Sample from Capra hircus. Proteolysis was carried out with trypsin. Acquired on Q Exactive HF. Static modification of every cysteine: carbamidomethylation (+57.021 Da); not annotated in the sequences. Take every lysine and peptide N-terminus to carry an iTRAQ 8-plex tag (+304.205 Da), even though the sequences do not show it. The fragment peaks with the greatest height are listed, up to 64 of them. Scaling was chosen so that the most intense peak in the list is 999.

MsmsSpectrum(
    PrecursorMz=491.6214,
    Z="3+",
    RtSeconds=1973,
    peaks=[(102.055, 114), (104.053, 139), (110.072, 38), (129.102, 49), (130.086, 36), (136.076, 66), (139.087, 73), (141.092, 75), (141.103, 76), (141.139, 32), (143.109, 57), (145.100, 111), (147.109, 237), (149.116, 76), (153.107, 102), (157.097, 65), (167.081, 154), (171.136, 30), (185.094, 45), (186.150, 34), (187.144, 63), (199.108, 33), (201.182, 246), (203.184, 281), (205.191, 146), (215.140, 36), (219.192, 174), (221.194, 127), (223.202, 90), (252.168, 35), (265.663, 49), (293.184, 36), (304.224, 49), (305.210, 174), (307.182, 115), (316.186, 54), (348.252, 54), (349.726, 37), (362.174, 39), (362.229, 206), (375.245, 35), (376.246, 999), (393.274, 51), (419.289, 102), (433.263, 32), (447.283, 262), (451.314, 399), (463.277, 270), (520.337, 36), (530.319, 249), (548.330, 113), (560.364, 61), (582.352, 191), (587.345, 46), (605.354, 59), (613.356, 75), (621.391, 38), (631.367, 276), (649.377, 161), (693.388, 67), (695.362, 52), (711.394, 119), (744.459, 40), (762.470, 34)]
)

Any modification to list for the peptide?
Negative.

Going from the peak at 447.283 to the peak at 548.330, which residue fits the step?
The step is 101.047; threonine (T) has residue mass 101.048 and matches it.

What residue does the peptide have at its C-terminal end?
K, lysine.

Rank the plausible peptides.
* AATTIEMK, secure, 99%

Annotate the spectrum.
Imm-E at 102.06, Imm-M at 104.05, whole tag at 305.21, internal TTI at 316.19, a1 at 348.25, b1 at 376.25, a2 at 419.29, b2 at 447.28, y1 at 451.31, a3 at 520.34, b3-H2O at 530.32, b3 at 548.33, y2 at 582.35, b4-H2O at 631.37, b4 at 649.38, y3-H2O at 693.39, y3 at 711.39

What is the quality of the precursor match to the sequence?
Using the theoretical m/z of 491.6249, one obtains an error of -7.2 ppm.

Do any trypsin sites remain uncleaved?
The peptide contains none.